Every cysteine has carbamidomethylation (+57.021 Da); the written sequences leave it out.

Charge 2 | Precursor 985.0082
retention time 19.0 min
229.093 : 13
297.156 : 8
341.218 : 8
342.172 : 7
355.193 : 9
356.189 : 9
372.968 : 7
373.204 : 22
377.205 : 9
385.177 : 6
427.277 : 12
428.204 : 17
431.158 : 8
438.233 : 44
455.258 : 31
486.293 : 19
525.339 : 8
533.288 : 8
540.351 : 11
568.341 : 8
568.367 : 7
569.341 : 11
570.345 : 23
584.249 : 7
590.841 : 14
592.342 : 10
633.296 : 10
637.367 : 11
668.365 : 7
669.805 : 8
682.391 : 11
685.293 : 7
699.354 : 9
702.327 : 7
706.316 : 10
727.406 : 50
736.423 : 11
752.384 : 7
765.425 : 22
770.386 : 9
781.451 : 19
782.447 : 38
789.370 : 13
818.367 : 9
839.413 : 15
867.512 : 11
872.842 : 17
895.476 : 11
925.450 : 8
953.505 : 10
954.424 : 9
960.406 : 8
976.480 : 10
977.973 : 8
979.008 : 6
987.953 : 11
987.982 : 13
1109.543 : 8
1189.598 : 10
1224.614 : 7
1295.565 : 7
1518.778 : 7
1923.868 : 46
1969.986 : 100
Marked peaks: 229.09: b3, 341.22: int. NLL, 342.17: b4, 355.19: y3-H2O, 373.20: y3, 431.16: int. PM(ox)AD, 438.23: b5-NH3, 455.26: b5, 486.29: y4, 568.34: b6, 569.34: y5-H2O, 682.39: b7, 781.45: b8, 895.48: b9, 976.48: p-NH3++
Matches:
* GGNLLLNVNPM(ox)ADGTIPEK, probability 0.90
PTMs: oxidation on M11; Elemental formula: C84H141N23O29S; Error: +1.6 ppm; Matched intensity: 25%; Source protein: alpha-L-fucosidase (Amuc_0010, B2UL68); Protein's organism: Akkermansia muciniphila; Measured neutral mass: 1968.002 Da

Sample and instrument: Taxonomy: Akkermansia muciniphila ATCC BAA-835. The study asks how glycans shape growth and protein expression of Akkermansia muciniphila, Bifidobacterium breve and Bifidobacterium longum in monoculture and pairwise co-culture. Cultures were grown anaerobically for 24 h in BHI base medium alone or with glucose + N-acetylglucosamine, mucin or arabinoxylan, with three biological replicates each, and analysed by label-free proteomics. The sample: strain: ATCC BAA-835; treatment: monoculture; medium: BHI base medium; material: cell pellet; time: 24 h. The proteins were cleaved with trypsin. Instrument = timsTOF Pro.